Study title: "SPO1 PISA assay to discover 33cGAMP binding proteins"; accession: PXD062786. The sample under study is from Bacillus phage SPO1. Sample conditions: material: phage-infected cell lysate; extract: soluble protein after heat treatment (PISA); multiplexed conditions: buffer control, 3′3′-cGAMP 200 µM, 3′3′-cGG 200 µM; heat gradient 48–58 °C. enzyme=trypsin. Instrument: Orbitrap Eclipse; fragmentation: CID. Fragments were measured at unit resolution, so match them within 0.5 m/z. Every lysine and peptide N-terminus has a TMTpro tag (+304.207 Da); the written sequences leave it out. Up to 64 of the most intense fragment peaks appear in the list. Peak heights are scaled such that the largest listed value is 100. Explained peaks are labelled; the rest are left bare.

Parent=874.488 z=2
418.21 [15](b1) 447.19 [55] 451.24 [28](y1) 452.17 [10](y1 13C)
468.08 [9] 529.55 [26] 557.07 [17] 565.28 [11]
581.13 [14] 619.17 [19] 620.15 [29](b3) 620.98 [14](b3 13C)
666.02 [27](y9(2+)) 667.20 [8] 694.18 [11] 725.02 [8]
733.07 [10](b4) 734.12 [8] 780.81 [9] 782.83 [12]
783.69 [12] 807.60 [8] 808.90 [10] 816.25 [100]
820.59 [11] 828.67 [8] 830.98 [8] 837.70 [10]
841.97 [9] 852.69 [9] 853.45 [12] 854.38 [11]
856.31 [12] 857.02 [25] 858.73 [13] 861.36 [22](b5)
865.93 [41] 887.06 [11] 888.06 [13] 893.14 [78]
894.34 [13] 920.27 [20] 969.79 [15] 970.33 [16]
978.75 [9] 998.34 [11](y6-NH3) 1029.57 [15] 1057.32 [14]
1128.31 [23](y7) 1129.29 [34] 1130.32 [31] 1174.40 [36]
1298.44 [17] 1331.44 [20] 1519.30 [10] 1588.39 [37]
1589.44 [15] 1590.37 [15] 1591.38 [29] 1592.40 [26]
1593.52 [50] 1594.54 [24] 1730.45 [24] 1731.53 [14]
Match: LSDLQGSYEK - strong
Mods: only the fixed ones
Calculated mass: 1746.9649 Da
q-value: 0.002